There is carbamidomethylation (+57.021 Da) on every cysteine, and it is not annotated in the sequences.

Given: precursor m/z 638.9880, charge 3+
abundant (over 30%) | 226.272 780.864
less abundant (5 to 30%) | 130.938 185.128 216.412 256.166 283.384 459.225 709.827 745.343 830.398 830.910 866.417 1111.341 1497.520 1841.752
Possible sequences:
1. LAAVAAGTDLDDRELNDR (confidence 0.90)
Modifications: none
Formula: C78H131N25O31
Precursor error: -1.1 ppm
Intensity explained: 46%
Backbone bonds with an ion: 6 of 17
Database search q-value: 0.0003
Protein's organism: Chlamydomonas reinhardtii
Neutral mass: 1913.942 Da
Order not fixed by the main ion series: L1-A2, G7-D11, D12-R18
What each peak is: 185.13 b2; 256.17 b3; 459.23 y7²⁺; 709.83 y12²⁺; 745.34 y13²⁺; 780.86 y14²⁺; 830.40 y15²⁺

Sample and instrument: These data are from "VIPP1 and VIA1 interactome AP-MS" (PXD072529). The study covers Synechocystis sp. PCC 6803 and Chlamydomonas reinhardtii. Digitonin lysis, anti-VIPP1 (Protein A Dynabeads) or anti-FLAG M2 immunoprecipitation, SDS-PAGE, in-gel reduction, alkylation and trypsin digestion; nano-LC C18 with Orbitrap Exploris 480 FAIMS DDA or Orbitrap Astral DIA. Recorded for this sample: extract: co-immunoprecipitation eluate, in-gel trypsin digest. The protease here was trypsin. Tandem mass spectra were obtained by HCD.